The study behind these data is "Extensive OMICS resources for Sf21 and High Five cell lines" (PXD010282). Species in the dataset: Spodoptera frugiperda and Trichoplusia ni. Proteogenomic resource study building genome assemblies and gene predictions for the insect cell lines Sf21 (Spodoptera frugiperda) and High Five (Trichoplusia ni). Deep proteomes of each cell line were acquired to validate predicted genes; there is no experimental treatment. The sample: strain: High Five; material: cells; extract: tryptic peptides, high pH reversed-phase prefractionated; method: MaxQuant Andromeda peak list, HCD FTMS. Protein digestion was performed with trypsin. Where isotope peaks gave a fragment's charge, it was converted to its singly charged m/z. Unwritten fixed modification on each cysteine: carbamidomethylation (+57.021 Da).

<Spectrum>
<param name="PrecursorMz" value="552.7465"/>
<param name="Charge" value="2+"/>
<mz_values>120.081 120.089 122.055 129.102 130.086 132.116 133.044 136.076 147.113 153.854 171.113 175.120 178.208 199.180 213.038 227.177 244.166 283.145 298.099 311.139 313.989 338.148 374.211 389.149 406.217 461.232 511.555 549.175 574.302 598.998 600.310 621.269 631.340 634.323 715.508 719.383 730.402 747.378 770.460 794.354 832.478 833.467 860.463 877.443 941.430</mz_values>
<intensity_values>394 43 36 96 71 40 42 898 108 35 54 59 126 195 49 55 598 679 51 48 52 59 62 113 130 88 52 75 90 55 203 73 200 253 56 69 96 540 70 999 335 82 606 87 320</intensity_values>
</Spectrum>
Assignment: YFCDLCVK (prob. 0.98)
Modified residues: only the fixed ones
Formula: C49H73N11O14S2
Monoisotopic mass: 1103.4780 Da
Error: +0.4 ppm
Intensity explained: 49%
Bonds covered: 5 of 7
Explained peaks: immonium F 120.081, y1-H2O 129.102, y1-NH3 130.086, immonium C(cam) 133.044, immonium Y 136.076, y1 147.113, a2 283.145, b2 311.139, int. CDL 389.149, y3 406.217, y5 634.323, y6 794.354, y7 941.430